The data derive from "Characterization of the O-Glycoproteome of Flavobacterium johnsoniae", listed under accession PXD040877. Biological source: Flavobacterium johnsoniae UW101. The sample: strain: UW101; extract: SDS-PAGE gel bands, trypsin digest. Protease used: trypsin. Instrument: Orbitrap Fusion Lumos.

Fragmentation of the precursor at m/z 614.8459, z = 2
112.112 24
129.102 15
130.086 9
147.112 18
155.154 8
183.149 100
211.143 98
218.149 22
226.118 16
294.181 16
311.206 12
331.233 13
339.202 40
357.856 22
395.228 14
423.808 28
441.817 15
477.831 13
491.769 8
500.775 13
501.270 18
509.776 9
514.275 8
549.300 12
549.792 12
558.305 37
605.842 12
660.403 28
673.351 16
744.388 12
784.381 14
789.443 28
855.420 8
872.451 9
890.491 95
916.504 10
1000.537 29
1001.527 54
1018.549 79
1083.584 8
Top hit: (+26.02)-IAQTESNKLAK - very weak, 25%; or another sequence or form - moderate, 75%
Observed mass: 1227.677 Da
Annotation: a2 at 183.149; b2 at 211.143; y8 at 890.491; y9 at 1018.549; y9-17 at 1001.527; b3 at 339.202; y9-18 at 1000.537; y7 at 789.443; y6 at 660.403; a1 at 112.112; y2 at 218.149; y1 at 147.112; y9-17^2 at 501.270; y1-18 at 129.102; y7^2 at 395.228; y3 at 331.233; y9-18^2 at 500.775; prec-18^2 at 605.842; a3 at 311.206; y9^2 at 509.776; y1-17 at 130.086